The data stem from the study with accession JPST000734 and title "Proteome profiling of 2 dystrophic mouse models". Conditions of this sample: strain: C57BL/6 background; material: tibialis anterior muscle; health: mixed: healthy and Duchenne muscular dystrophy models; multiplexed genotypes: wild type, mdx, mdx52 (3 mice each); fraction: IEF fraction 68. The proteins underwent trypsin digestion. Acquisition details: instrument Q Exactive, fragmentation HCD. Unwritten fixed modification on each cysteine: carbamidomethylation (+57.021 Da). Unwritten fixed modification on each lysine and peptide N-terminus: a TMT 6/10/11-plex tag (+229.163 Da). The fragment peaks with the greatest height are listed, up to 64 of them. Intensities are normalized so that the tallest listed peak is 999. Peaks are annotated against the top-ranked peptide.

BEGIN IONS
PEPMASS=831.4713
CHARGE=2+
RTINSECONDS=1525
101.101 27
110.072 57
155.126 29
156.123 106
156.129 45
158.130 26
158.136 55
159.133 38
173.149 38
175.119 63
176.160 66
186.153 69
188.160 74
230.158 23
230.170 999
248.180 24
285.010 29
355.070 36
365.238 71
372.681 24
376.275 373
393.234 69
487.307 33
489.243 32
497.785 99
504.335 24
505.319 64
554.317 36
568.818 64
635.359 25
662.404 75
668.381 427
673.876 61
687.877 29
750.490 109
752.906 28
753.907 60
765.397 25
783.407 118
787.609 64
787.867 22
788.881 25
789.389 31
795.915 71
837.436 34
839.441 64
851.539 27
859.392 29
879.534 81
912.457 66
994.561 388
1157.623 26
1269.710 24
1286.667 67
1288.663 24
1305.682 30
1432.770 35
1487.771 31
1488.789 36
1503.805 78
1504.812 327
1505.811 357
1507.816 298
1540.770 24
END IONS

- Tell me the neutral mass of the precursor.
  Using (m/z − 1.00728) × 2, the mass is 1660.928 Da.

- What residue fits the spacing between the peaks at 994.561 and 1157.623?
  gap=163.062; residue=tyrosine (Y); residue mass=163.063

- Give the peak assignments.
  230.170 tag ion, 365.238 a1, 376.275 y1, 393.234 b1, 487.307 y2-H2O, 497.785 b4^2, 505.319 y2, 635.359 y6^2, 668.381 y3, 750.490 b2, 765.397 y4-H2O, 783.407 y4, 851.539 a3, 879.534 b3, 912.457 y5, 994.561 b4, 1157.623 b5, 1269.710 y6, 1286.667 b6

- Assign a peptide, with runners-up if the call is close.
  - YKEDYEK (confidence 0.99)